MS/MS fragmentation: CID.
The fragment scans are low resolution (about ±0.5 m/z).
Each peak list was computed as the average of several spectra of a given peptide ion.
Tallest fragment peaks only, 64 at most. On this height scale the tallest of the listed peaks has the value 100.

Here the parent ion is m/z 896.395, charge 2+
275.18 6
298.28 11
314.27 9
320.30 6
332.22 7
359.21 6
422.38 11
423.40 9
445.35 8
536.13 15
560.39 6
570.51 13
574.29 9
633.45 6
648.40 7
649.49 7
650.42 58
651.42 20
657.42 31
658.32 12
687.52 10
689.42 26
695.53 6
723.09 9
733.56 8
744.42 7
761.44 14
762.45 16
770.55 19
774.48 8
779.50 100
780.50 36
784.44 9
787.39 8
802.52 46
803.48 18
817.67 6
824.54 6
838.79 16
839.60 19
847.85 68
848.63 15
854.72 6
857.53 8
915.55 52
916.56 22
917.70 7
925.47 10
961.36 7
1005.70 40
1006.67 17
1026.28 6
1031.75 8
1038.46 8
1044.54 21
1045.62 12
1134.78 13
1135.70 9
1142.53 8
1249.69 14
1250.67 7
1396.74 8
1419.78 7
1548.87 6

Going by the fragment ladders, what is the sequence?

Neutral mass 1790.775 Da (precursor m/z 896.395, 2+).

y fragments, read from the C-terminus, starting with one water and one proton (19.018):
y2 275.18: +256.16 = possibly K/Q + K/Q
y3 422.38: +147.20 = F
y4 536.13: +113.75 = N
y5 650.42: +114.29 = N
y6 779.50: +129.08 = E
y8 1005.70: +226.20 = a gap (could be E + P, or L/I + L/I, in either order)
y9 1134.78: +129.08 = E
y10 1249.69: +114.91 = D
y11 1396.74: +147.05 = F
MH+ - last y ion: 395.04 = a gap, left open

b ladder, starting at 1.007 for a proton, read from the N-terminus:
b? 787.39: +786.38 = a gap, left open
b? 1142.53: +355.14 = a gap, left open

Combined: <395.04>FDE<226.20>ENNF<256.16>. These steps give only the mass of each gap.

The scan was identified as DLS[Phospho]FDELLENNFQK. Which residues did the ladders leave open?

DLS[Phospho] accounts for the 395.04 gap (calc. 395.109).
LL accounts for the 226.20 gap (calc. 226.168).
QK accounts for the 256.16 gap (calc. 256.154).
Calculated mass 1790.776 Da; observed 1790.775 Da.

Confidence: secure, 99%
Assignments: 275.18 y2+ +QK, 422.38 y3+ +F, 536.13 y4+ +N, 650.42 y5+ +N, 779.50 y6+ +E, 1005.70 y8+ +LL, 1134.78 y9+ +E, 1249.69 y10+ +D, 1396.74 y11+ +F, 787.39 b6+, 1142.53 b9+ +LLE, 633.45 y5-NH3+, 761.44 y6-H2O+, 762.45 y6-NH3+, 733.56 y12-H3PO4++, 298.28 b3-H3PO4+, 445.35 b4-H3PO4+, 560.39 b5-H3PO4+, 689.42 b6-H3PO4+, 802.52 b7-H3PO4+, 915.55 b8-H3PO4+, 1044.54 b9-H3PO4+, 1419.78 b12-H3PO4+, 847.85 p-H3PO4++, 651.42 y5+ M+1, 780.50 y6+ M+1, 803.48 b7-H3PO4+ M+1, 916.56 b8-H3PO4+ M+1, 1006.67 y8+ M+1, 1045.62 b9-H3PO4+ M+1, 1135.70 y9+ M+1, 1250.67 y10+ M+1